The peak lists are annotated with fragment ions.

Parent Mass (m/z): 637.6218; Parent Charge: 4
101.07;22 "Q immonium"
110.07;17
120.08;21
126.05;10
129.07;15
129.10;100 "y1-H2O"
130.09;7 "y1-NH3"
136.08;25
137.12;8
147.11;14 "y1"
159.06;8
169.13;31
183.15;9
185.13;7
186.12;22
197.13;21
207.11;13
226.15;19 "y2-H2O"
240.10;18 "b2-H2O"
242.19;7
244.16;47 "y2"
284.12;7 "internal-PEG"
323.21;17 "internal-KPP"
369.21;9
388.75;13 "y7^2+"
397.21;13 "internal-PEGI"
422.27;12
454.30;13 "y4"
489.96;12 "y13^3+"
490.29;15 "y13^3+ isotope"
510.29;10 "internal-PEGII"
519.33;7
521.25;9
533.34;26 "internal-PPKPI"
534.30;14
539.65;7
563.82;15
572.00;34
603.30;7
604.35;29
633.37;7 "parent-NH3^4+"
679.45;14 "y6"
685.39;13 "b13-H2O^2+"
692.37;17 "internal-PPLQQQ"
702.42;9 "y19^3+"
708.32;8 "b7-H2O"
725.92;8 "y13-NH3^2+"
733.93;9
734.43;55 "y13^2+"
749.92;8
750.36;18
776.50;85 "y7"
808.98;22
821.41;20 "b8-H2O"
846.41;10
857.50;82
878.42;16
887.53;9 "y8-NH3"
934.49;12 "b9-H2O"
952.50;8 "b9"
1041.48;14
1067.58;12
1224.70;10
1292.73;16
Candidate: EQGKPEGIIKPPLQQQPPKPIPK (fairly confident)
PTMs: none
Calculated mass: 2546.4584 Da
Precursor mass error: -0.1 ppm
From protein: Protein piccolo (PCLO, Q9Y6V0)
Order taken from the database: E1-K4, P5-I9, P11-Q16, P18-K19, P20-I21

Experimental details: The sample material stems from Homo sapiens. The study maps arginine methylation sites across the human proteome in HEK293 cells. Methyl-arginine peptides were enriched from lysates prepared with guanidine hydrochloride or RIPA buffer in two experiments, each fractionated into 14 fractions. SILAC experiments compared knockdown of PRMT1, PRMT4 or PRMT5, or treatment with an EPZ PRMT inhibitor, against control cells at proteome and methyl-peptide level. The proteins had been digested by trypsin. Precursor fragmentation: HCD.